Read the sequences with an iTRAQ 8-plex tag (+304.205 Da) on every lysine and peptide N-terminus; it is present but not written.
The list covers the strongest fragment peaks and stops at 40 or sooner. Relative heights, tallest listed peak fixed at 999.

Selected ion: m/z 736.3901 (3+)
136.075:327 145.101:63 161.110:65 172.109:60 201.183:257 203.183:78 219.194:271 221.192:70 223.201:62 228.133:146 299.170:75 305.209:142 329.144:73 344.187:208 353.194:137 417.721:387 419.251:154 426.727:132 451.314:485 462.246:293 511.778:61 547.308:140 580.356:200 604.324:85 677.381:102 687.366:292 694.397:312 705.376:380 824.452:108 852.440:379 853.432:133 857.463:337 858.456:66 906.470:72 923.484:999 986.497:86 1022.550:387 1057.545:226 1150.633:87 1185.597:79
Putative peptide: NQGTFAVQAEYNEK (high)
Molecular formula: C83[13C]14H151N25[15N]2O31 | Error: +0.2 ppm | Share of listed intensity explained: 69% | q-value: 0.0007 | Protein's organism: Phaeodactylum tricornutum | Stretches of unproven order: none
Identified fragments: y1+ 451.314 | y2+ 580.356 | y3+ 694.397 | y4+ 857.463 | y5+ 986.497 | y6+ 1057.545 | y7+ 1185.597 | b1+ 419.251 | b2+ 547.308 | b3+ 604.324 | b4+ 705.376 | b5+ 852.440 | b6+ 923.484 | b7+ 1022.550 | y3-NH3+ 677.381 | b4-H2O+ 687.366 | a5+ 824.452 | VQ internal 228.133 | AVQ internal 299.170 | QAE internal 329.144 | Imm-Y 136.075 | tag ion 305.209

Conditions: The sample comes from Phaeodactylum tricornutum. Digestion: trypsin. These spectra were measured on LTQ Orbitrap Velos.